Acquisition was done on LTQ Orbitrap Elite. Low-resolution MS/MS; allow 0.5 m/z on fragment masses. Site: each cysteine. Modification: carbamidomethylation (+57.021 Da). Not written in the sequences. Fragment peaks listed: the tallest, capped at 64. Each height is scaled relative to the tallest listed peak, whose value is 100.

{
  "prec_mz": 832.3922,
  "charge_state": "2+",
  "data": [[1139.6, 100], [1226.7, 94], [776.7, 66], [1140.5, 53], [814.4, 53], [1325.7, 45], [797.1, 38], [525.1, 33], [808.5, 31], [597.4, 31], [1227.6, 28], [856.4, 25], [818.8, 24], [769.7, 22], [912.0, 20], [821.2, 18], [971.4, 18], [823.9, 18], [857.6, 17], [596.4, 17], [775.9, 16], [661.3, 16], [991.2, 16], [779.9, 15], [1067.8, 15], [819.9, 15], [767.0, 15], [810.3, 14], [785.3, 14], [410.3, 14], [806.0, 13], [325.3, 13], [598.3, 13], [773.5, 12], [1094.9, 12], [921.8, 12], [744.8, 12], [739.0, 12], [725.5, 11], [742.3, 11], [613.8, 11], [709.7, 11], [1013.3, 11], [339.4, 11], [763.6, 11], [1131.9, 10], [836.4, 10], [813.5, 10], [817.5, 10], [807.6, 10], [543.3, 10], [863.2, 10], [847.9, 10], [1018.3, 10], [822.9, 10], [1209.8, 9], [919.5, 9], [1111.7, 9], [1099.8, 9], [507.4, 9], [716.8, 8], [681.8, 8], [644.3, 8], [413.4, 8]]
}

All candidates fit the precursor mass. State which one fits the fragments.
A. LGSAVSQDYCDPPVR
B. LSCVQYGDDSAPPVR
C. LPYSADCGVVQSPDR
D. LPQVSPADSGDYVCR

D

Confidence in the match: firm
Peak identities: 339.4 [b3], 410.3 [a4], 507.4 [b5-H2O], 525.1 [b5], 597.4 [y4], 598.3 [y4 M+1], 613.8 [y11^2+], 808.5 [b8], 856.4 [y7], 857.6 [y7 M+1], 971.4 [y8], 1067.8 [b11], 1139.6 [y10], 1140.5 [y10 M+1], 1226.7 [y11], 1227.6 [y11 M+1], 1325.7 [y12]